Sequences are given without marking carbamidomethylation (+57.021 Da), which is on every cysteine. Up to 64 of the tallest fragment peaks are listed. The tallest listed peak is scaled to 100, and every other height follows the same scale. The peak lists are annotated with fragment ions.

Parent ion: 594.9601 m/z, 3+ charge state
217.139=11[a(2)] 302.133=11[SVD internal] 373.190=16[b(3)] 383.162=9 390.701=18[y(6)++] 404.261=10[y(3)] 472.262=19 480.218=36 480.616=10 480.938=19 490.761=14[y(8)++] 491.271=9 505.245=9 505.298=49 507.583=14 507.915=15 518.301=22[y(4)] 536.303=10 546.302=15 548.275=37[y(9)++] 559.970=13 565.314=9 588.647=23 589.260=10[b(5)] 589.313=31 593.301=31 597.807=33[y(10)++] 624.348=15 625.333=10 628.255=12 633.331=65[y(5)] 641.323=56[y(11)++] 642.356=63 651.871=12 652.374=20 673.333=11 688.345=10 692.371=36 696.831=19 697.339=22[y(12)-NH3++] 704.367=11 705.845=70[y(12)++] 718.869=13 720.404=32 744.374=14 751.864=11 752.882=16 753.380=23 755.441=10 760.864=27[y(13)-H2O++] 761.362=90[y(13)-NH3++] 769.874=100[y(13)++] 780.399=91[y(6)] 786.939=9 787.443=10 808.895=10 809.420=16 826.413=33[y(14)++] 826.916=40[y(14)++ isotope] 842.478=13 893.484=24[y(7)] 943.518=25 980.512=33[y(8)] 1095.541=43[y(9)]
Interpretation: MLQESVDSLFDNTRK
Conf.: secure, 99%
Mods: none; Calculated monoisotopic mass: 1781.8618 Da; Cleavages seen: 12 of 14; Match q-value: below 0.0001; Source protein: DNA-directed RNA polymerase subunit beta' (rpoC, A0A444W0W1); Protein positions: 340-354; Observed mass: 1781.858 Da; Order not shown by the fragments: T13-K15
Probable second peptide in the scan: DNLHIVFTSLHGTSIK, charge 3, m/z 594.65; its peaks: b(4) at 480.218 | y(5) at 505.298 | b(5) at 593.301 | y(6) at 642.356 | b(6) at 692.371 | y(7) at 755.441 | y(9) at 943.518

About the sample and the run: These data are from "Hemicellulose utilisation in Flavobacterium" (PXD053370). Source organism: Flavobacterium sp. F52. Recorded for this sample: strain: DSM2064 (UW101); material: whole cells; medium: minimal A medium with xyloglucan. The digest was prepared with trypsin. Acquisition instrument: Orbitrap Fusion.